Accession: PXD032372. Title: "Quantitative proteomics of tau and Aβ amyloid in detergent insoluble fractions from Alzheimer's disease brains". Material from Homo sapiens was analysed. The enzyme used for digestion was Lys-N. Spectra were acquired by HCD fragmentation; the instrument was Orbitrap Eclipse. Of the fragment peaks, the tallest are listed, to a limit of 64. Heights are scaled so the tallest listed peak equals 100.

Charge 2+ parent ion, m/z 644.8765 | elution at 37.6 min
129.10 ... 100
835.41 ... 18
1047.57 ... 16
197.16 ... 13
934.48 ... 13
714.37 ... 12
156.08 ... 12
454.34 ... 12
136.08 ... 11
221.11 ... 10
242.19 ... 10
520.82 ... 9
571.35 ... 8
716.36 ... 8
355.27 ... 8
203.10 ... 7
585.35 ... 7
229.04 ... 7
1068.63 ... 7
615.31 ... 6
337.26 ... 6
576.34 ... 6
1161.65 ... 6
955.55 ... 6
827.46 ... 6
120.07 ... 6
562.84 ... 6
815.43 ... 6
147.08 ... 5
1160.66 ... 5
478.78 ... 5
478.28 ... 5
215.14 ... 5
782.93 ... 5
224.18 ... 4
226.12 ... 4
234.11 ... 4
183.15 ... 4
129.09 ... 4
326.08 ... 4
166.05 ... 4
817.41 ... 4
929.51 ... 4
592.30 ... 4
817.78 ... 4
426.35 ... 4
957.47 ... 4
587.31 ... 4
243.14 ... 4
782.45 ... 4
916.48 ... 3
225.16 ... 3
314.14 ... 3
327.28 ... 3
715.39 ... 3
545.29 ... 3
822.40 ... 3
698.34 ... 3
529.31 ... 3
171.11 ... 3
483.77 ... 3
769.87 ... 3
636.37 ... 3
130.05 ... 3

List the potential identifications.
1) KLLVGNKSDLTT - near certain, 99%

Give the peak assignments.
{"y1": 120.07, "y2": 221.11, "y8": 835.41, "y9": 934.48, "y10": 1047.57, "b2": 242.19, "b3": 355.27, "b4": 454.34, "b9": 955.55, "b9++": 478.28, "b10": 1068.63, "b11++": 585.35, "y2-H2O": 203.10, "y8-H2O": 817.41, "y9-H2O": 916.48, "b2-H2O": 224.18, "b2-NH3": 225.16, "b3-H2O": 337.26, "b11-H2O++": 576.34, "a3": 327.28, "a4": 426.35}

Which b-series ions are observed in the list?
b2, b3, b4, b9, b10 and b11.

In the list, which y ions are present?
y1, y2, y8, y9 and y10.

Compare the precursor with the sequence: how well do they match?
The theoretical m/z is 644.8772, which gives an error of -1.1 ppm.

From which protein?
Ras-related protein Rab-1B (RAB1B, Q9H0U4), residues 116 to 127 (not unique: other genes encoding it, 1).